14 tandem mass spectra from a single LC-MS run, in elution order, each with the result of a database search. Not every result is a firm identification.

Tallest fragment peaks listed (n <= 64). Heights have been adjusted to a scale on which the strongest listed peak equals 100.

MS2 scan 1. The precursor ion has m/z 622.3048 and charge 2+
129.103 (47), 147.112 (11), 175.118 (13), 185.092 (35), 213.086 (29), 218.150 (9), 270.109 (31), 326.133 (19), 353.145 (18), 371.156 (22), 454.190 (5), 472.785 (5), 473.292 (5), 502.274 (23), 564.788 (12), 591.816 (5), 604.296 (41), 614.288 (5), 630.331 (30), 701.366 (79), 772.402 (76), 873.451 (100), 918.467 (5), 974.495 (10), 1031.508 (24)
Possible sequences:
1. DPGTTAAQAQQR, 99%
Modifications: none
Formula: C49H82N18O20
Explained intensity: 77%
Cleavages seen: 9 of 11
From protein: YfiR family protein (PP_4671, Q88DZ7)
Location: 30-41
Specificity: one end was not made by the enzyme
Fragment matches: 175.118 y1 | 185.092 a2 | 213.086 b2 | 270.109 b3 | 353.145 b4-H2O | 371.156 b4 | 454.190 b5-H2O | 502.274 y4 | 564.788 y11^2 | 630.331 y5 | 701.366 y6 | 772.402 y7 | 873.451 y8 | 974.495 y9 | 1031.508 y10

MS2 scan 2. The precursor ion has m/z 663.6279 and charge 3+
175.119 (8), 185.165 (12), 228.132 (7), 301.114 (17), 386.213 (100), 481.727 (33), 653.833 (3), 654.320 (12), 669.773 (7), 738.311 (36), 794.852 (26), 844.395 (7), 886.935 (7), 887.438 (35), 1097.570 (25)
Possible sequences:
1. GDQVLHC[+57.0215]TDNREEMQR with an M+1 precursor, 90%
Modifications: carbamidomethylation on C7
Formula: C77H126N28O30S2
Explained intensity: 42%
Cleavages seen: 6 of 15
From protein: Precorrin-3B C17-methyltransferase (cobJ, Q88DJ9)
Location: 357-372
Fragment matches: 175.119 y1 | 228.132 internal QV | 301.114 b3 | 481.727 y7^2 | 669.773 y10^2 | 738.311 y11^2 | 794.852 y12^2 | 844.395 y13^2

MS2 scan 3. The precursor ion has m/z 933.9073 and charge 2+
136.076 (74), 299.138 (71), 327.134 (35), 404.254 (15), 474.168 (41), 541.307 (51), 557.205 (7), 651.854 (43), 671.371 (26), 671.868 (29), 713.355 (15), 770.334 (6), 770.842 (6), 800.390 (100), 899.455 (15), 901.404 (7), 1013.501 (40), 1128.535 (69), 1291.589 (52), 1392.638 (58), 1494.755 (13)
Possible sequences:
1. YYM[+15.9949]TYDNVSGDHSGLK with an M+1 precursor, 85%
2. YYM[+15.9949]TYDNVSGDHSGIK with an M+1 precursor, 15%
I/L variants: identical fragment masses.
Modifications: oxidation on M3
Formula: C81H116N20O29S
Explained intensity: 86%
Cleavages seen: 10 of 15
From protein: Outer membrane protein H1 (oprH, Q88NM2)
Location: 78-93
Fragment matches for the leading candidate: 136.076 imm Y | 299.138 a2 | 327.134 b2 | 404.254 y4 | 474.168 b3 | 541.307 y5 | 557.205 b4-H2O | 713.355 y7 | 770.334 y14^2 | 770.842 y14^2 isotope | 800.390 y8 | 899.455 y9 | 901.404 precursor-CH4SO^2 | 1013.501 y10 | 1128.535 y11 | 1291.589 y12 | 1392.638 y13

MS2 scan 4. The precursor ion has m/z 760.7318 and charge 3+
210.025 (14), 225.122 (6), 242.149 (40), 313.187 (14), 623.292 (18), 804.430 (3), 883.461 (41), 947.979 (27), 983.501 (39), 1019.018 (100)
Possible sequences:
1. LQAAEGTTLTYGVTGNREQLR with an M+2 precursor, 90%
Modifications: none
Formula: C96H160N30O34
Explained intensity: 89%
Cleavages seen: 5 of 20
From protein: DUF2066 domain-containing protein (PP_1666, Q88MA8)
Location: 284-304
Fragment matches: 225.122 b2-NH3 | 242.149 b2 | 313.187 b3 | 804.430 y14^2 | 883.461 y16^2 | 947.979 y17^2 | 983.501 y18^2 | 1019.018 y19^2

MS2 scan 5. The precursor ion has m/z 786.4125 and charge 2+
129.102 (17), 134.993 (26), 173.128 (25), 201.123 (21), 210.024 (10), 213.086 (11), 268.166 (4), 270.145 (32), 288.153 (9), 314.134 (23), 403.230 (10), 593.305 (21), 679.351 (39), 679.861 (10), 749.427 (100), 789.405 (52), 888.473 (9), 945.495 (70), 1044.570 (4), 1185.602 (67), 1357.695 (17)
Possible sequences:
1. ITPDTVGVGLTN[+0.9840]EVR, 85%
2. other, 15%
Modifications: deamidation on N12
Formula: C67H114N18O25
Explained intensity: 39%
Cleavages seen: 6 of 14
From protein: Arginine deiminase (arcA, Q88P52)
Location: 94-108
Fragment matches: 314.134 internal TPD | 403.230 y3 | 679.351 y13^2 | 789.405 y7 | 888.473 y8 | 945.495 y9 | 1044.570 y10 | 1357.695 y13

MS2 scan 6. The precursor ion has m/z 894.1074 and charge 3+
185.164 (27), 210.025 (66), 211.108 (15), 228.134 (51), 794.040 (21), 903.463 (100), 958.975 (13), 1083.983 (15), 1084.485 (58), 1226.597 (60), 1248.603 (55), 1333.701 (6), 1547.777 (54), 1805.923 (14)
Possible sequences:
1. VQTDSTNQPFDINEGSKLELGSTAK with an M+1 precursor, 60%
2. other, 40%
Fragment matches: 211.108 b2-NH3 | 228.134 b2 | 903.463 y17^2 | 958.975 y18-NH3^2 | 1226.597 y23^2 | 1333.701 y13 | 1805.923 y17

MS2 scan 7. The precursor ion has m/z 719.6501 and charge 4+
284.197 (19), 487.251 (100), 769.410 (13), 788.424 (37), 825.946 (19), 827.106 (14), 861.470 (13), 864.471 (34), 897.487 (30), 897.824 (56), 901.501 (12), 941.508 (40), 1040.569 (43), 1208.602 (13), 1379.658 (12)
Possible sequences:
1. ALVIDIRPAKEYSAGHIVGAVNIPQDK with an M+1 precursor, 90%
Modifications: none
Formula: C129H212N36O38
Explained intensity: 86%
Cleavages seen: 7 of 26
From protein: Sulfurtransferase (PP_5055, Q88CX5)
Location: 52-78
Fragment matches: 284.197 b3 | 487.251 y4 | 788.424 y22^3 | 825.946 y16-H2O^2 | 861.470 b16^2 | 864.471 y24^3 | 897.487 y25^3 | 897.824 y25^3 isotope | 941.508 y9 | 1040.569 y10

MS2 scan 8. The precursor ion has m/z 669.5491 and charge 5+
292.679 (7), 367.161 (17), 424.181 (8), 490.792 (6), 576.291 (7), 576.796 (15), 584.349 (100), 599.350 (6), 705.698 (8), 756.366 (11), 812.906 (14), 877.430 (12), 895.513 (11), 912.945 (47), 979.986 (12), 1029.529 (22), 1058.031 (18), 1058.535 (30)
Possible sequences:
1. IHEERHDPAGALREYALVGPGPDYLPAQLR with an M+3 precursor, 60%
2. other, 40%
Fragment matches: 292.679 y5^2 | 367.161 internal PGPD | 584.349 y5 | 705.698 b19^3 | 979.986 b17^2 | 1029.529 b18^2 | 1058.031 b19^2 | 1058.535 b19^2 isotope

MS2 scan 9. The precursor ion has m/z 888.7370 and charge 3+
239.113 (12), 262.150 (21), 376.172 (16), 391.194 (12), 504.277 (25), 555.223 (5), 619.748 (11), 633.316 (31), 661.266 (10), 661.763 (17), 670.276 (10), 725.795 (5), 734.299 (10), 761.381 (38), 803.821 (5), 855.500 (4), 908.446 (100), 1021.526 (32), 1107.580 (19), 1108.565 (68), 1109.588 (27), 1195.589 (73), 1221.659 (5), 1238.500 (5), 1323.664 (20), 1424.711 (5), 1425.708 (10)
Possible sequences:
1. THHWFDNGNETQSSLFQELESR with an M+2 precursor, 99%
Modifications: none
Formula: C115H164N34O40
Explained intensity: 90%
Cleavages seen: 14 of 21
From protein: OLD protein-like TOPRIM domain-containing protein (PP_3680, Q88GP0)
Location: 538-559
Fragment matches: 239.113 b2 | 262.150 y2 | 376.172 b3 | 391.194 y3 | 504.277 y4 | 555.223 b9^2 | 619.748 b10^2 | 633.316 y5 | 661.266 b11-H2O^2 | 661.763 b11-NH3^2 | 670.276 b11^2 | 725.795 b12-NH3^2 | 734.299 b12^2 | 761.381 y6 | 908.446 y7 | 1021.526 y8 | 1108.565 y9 | 1195.589 y10 | 1238.500 b10 | 1323.664 y11 | 1424.711 y12 | 1425.708 y12 isotope

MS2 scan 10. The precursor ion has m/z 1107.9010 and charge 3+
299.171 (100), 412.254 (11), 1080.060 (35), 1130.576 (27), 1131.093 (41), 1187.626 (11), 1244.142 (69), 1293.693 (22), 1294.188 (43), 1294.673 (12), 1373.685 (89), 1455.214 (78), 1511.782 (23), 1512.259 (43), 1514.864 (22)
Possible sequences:
1. AVQLYC[+57.0215]VNLTGIDAVRPAEEIDTAYAQALR with an M+1 precursor, 60%
2. other, 40%
Fragment matches: 299.171 b3 | 412.254 b4 | 1080.060 y20^2 | 1130.576 y21^2 | 1244.142 y23^2 | 1293.693 y24^2 | 1294.188 y24^2 isotope | 1373.685 y25^2 | 1455.214 y26^2 | 1511.782 y27^2

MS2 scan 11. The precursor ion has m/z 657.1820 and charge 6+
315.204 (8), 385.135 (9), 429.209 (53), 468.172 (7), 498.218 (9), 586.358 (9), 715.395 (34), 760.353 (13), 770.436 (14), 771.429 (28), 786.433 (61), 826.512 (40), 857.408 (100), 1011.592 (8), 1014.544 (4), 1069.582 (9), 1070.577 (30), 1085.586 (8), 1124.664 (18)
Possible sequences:
1. IAITEANKLGIPVIGVVDTNSSPEGVDYIIPGNDDAIR with an M+2 precursor, 50%
2. IAITEANKLGIPVIGVVDTN[+0.9840]SSPEGVDYIIPGNDDAIR with an M+1 precursor, 10%
3. other, 40%
The 1 Da shift has two readings: isotope or deamidation.
Fragment matches for the leading candidate: 429.209 y8^2 | 498.218 internal PEGVD | 760.353 y7 | 857.408 y8 | 1011.592 b10 | 1124.664 b11

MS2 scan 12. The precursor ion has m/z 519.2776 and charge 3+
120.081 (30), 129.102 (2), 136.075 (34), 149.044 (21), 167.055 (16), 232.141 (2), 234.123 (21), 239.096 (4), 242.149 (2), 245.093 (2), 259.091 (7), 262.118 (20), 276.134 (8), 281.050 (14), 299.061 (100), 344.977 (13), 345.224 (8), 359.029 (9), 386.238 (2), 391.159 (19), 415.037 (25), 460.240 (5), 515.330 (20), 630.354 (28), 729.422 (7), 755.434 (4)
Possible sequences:
1. AAVAMFAYVDGLIGR with an M+2 precursor, 90%
Modifications: none
Formula: C71H112N18O19S
Explained intensity: 31%
Cleavages seen: 6 of 14
From protein: Probable HTH-type transcriptional regulator TtgR (ttgR, Q88N29)
Location: 163-177
Fragment matches: 120.081 imm F | 136.075 imm Y | 232.141 y2 | 242.149 b3 | 345.224 y3 | 515.330 y5 | 630.354 y6 | 729.422 y7

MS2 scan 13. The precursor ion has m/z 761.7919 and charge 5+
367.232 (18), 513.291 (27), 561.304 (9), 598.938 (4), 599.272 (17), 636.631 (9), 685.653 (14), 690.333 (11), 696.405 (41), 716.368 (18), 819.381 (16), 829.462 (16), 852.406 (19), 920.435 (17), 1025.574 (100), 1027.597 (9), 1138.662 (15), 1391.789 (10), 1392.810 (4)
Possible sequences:
1. IFSGSATTFGSEPNTQASLVDLGMPGVLPVLNEQAVR with an M+2 precursor, 30%
2. IFSGSATTFGSEPNTQASLVDLGMPGVLPVLNQEAVR with an M+2 precursor, 30%
3. other, 40%
The evidence is split between these peptides.
Fragment matches for the leading candidate: 367.232 internal PGVL | 513.291 y9^2 | 696.405 y13^2 | 716.368 y6 | 829.462 y7 | 1025.574 y9 | 1138.662 y10 | 1391.789 y13

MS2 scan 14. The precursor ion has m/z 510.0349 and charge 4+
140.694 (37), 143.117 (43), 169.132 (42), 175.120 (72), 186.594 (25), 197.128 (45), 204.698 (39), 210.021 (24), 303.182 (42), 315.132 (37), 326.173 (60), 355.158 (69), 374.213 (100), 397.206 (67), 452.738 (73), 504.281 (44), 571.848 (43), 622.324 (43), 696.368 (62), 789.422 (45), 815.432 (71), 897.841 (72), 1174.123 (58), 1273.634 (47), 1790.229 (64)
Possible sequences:
1. RPELAELGELIAELQAGAR with an M+1 precursor, 90%
Modifications: none
Formula: C88H150N26O29
Explained intensity: 26%
Cleavages seen: 5 of 18
From protein: N-acetylmuramate/N-acetylglucosamine kinase (amgK, Q88QT3)
Location: 320-338
Fragment matches: 175.120 y1 | 303.182 y3 | 374.213 y4 | 696.368 b6 | 815.432 y8

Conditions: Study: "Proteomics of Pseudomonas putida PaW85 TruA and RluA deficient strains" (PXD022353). The sample under study is from Pseudomonas putida KT2440. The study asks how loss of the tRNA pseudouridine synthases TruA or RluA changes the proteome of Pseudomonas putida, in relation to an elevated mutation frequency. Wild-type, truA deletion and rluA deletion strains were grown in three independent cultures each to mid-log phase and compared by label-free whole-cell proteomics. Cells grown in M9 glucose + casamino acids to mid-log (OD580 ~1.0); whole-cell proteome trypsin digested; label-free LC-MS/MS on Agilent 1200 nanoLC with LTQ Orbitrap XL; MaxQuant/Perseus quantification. Sample conditions: strain: PaW85 (KT2440 isogenic); material: whole cells; genotype: wild type; medium: M9 glucose + casamino acids; time: mid-log phase. Proteins were proteolysed with trypsin. Which instrument? LTQ Orbitrap XL.